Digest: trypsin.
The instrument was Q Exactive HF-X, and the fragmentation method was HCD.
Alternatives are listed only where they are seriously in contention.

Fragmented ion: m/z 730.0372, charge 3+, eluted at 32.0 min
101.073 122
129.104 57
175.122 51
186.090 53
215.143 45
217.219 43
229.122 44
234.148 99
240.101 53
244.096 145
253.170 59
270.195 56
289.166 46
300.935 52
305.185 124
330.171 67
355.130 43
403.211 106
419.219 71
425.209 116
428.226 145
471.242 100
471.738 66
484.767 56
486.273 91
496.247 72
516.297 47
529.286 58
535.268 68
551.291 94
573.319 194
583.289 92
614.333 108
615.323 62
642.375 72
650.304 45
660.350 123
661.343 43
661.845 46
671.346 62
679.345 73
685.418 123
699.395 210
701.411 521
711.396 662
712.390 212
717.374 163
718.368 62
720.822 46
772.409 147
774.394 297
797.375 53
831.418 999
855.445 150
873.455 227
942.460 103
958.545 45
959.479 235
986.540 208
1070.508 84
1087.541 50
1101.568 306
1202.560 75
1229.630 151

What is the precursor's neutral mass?
Neutral mass = 3 × (m/z − 1.00728) = 2187.090 Da.

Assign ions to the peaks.
175.122: y(1) +R
289.166: y(2) +N
403.211: y(3) +N
516.297: y(4) +L
573.319: y(5) +G
660.350: y(6) +S
717.374: y(7) +G
774.394: y(8) +G
831.418: y(9) +G
959.479: y(10) +Q
1087.541: y(11) +Q
1202.560: y(12) +D
270.195: b(2) +LR
486.273: b(4) +TD
614.333: b(5) +Q
772.409: b(7) +GT
873.455: b(8) +T
986.540: b(9) +L
1101.568: b(10) +D
551.291: b(10)²⁺
1229.630: b(11) +Q
615.323: b(11)²⁺
679.345: b(12)²⁺ +Q
942.460: y(10)-NH3
471.242: y(10)-H2O²⁺
1070.508: y(11)-NH3
535.268: y(11)-H2O²⁺
253.170: b(2)-NH3
855.445: b(8)-H2O
428.226: b(8)-H2O²⁺
484.767: b(9)-H2O²⁺
958.545: a(9)
186.090: int(QG)
215.143: int(TL)
229.122: int(LD)
244.096: int(DQ)
330.171: int(TLD)
101.073: immonium Q

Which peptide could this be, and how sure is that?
{"LRTDQGTTLDQQGGGSGLNNR": 0.99}

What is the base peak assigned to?
m/z 831.418 is due to y(9), that is, the last 9 residues (GGGSGLNNR), charge 1+.

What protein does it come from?
GTPase HflX (hflX, A0AAW9JKV7, Carnobacterium maltaromaticum), residues 130 to 150.

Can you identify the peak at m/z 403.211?
m/z 403.211 is due to y(3), that is, the last 3 residues (NNR), charge 1+.